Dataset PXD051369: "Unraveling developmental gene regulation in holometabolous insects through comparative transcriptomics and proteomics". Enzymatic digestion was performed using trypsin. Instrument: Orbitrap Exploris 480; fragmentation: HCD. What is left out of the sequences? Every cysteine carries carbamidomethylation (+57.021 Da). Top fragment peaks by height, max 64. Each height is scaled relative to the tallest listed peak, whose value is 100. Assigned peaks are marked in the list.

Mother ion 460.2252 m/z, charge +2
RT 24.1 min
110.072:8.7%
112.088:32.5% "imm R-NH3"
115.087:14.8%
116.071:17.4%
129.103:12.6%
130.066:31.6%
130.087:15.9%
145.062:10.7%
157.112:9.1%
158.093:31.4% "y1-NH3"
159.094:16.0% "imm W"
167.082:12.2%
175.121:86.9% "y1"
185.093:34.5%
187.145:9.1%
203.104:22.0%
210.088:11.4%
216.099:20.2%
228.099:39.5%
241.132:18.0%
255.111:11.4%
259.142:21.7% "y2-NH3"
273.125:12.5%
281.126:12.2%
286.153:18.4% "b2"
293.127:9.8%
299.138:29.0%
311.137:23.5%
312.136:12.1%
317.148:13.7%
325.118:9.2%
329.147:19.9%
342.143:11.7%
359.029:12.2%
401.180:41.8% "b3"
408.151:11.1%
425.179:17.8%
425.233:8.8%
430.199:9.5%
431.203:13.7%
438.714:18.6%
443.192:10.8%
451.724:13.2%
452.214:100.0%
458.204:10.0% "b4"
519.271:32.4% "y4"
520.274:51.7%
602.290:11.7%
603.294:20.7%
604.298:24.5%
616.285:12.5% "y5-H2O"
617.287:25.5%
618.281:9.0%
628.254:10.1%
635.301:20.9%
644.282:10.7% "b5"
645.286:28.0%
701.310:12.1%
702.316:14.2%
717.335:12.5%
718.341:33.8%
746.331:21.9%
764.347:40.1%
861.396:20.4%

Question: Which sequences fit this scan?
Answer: REDGWTR (almost certain)